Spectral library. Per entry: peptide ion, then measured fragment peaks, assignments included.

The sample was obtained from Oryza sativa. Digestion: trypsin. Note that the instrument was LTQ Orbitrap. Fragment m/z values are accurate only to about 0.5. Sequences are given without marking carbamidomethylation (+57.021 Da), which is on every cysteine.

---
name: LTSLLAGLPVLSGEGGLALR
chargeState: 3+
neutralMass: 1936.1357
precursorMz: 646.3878
MZ: [304.38,381.84,425.95,430.46,472.37,525.94,529.57,580.34,582.48,583.45,584.87,589.24,599.21,611.26,628.25,629.26,632.63,634.30,635.34,660.78,669.88,670.57,677.12,705.30,715.26,731.57,733.75,734.83,741.54,769.49,770.35,772.60,788.61,790.60,859.51,861.87,882.03,953.72,965.36,968.34,985.60,1078.50]
int: [25,13,16,18,14,18,15,17,13,35,31,16,40,25,22,100,56,24,37,16,80,11,21,41,23,22,14,15,19,18,11,21,12,26,29,16,45,13,13,14,12,19]
assignment: [null,null,null,"y9++","y4",null,null,null,null,"b12++","y12++",null,"b6",null,null,null,null,null,null,null,"y14++",null,null,"y15++ or b15++","y7",null,"b16++",null,null,"b8","b8 M+1","y8",null,null,"y9","y18++","b19++",null,"b10",null,null,"b11"]
Certainty: 99%

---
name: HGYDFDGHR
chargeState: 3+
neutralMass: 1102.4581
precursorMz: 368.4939
MZ: [110.18,120.07,122.12,156.68,158.29,167.58,175.18,180.30,185.04,185.77,193.12,195.17,201.31,231.15,235.22,242.70,263.12,274.23,285.13,288.19,290.24,298.37,306.08,307.15,307.82,312.29,316.28,320.82,322.18,323.05,324.49,331.81,332.83,333.58,334.51,340.44,347.43,350.05,351.09,353.38,354.24,356.69,358.44,361.61,362.58,433.32,437.29,442.46,446.11,455.26,456.26,462.23,465.41,466.42,473.13,474.20,474.88,484.09,592.56,620.18,631.41,735.15,746.26,747.43]
int: [2,14,1,6,2,3,17,1,19,2,2,4,2,2,2,11,9,3,2,2,6,3,1,45,4,8,62,3,4,3,4,3,2,7,4,4,2,4,4,2,2,6,3,4,23,1,3,3,2,3,2,3,7,6,100,9,5,38,3,19,2,12,2,1]
assignment: [null,"F immonium",null,null,null,null,"y1",null,"y3++",null,null,"b2",null,null,null,"y4++",null,null,null,null,null,null,null,"y5-H2O++",null,"y2","y5++",null,null,null,null,null,null,null,null,null,null,null,null,null,null,null,null,null,"p-H2O+++",null,null,null,null,null,null,null,null,null,"b4","b4 M+1",null,"y4 or y8++",null,"b5",null,"b6",null,null]
Certainty: 99%

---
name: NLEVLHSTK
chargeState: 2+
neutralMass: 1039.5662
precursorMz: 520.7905
MZ: [155.08,183.23,200.10,211.13,228.08,229.06,248.11,282.11,321.16,322.06,335.18,336.35,340.25,357.28,358.30,398.32,407.35,410.81,436.40,439.12,442.31,453.58,454.48,456.21,463.97,468.80,469.46,472.24,473.43,482.06,484.01,486.02,489.17,494.84,498.64,502.69,503.60,504.55,511.87,512.48,513.58,551.87,558.80,567.43,568.12,569.13,585.35,586.51,666.42,684.43,685.38,706.20,707.22,793.39,794.83,795.54,796.44,813.41,814.44,876.40,894.34,895.36,912.40,936.33]
int: [3,3,23,6,24,2,3,2,2,2,14,3,2,25,2,8,8,2,2,4,2,2,3,12,20,25,9,22,3,2,2,2,2,5,5,4,30,3,48,100,3,3,2,2,2,4,31,6,2,44,8,19,4,3,2,7,2,93,25,4,2,2,2,3]
assignment: [null,null,"a2","b2-NH3","b2",null,"y2",null,null,null,"y3",null,null,"b3","b3 M+1",null,"y7++",null,null,"b4-NH3",null,null,null,"b4","y8++",null,null,"y4","y4 M+1",null,null,null,null,null,null,null,null,null,"p-H2O++",null,null,null,null,null,null,null,"y5","y5 M+1","y6-H2O","y6","y6 M+1",null,null,"b7",null,null,null,"y7","y7 M+1","b8-H2O","b8",null,null,null]
Certainty: 99%

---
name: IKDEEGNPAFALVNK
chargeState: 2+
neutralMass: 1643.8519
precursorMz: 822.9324
MZ: [261.13,357.16,360.20,473.44,486.43,500.03,527.54,544.35,579.01,597.21,599.50,615.38,622.24,643.66,644.60,684.56,691.31,692.67,696.31,723.19,740.57,751.14,757.79,762.65,766.39,767.15,768.32,769.53,771.65,786.45,787.40,805.66,813.71,814.49,842.45,859.38,860.49,954.36,955.28,973.51,1030.43,1031.56,1101.35,1102.39,1142.83,1155.16,1159.49,1160.58,1172.26,1173.44,1268.66,1271.16,1285.42,1286.13,1288.43,1289.90,1384.45,1385.42,1402.84,1403.60,1404.80,1498.31,1499.58,1516.48]
int: [22,8,19,23,7,10,12,21,11,9,20,33,7,17,8,9,29,14,8,8,7,9,9,7,40,16,11,17,8,46,14,8,16,10,9,100,23,23,10,28,90,26,26,9,8,9,40,15,39,29,7,11,39,14,28,9,53,35,10,89,21,7,18,7]
assignment: ["y2","b3","y3","y4","b4",null,null,"y5",null,"b5-H2O",null,"b5",null,null,null,null,"y6",null,null,null,null,null,null,null,"y14++",null,null,null,null,"b7","b7 M+1",null,"p-H2O++",null,"y8-NH3","y8","y8 M+1","b9","b9 M+1","y9","y10","y10 M+1","b10","b10 M+1",null,null,"y11","y11 M+1","b11","b11 M+1","b12-NH3",null,"b12",null,"y12",null,"b13","b13 M+1",null,"y13",null,null,null,null]
Certainty: 99%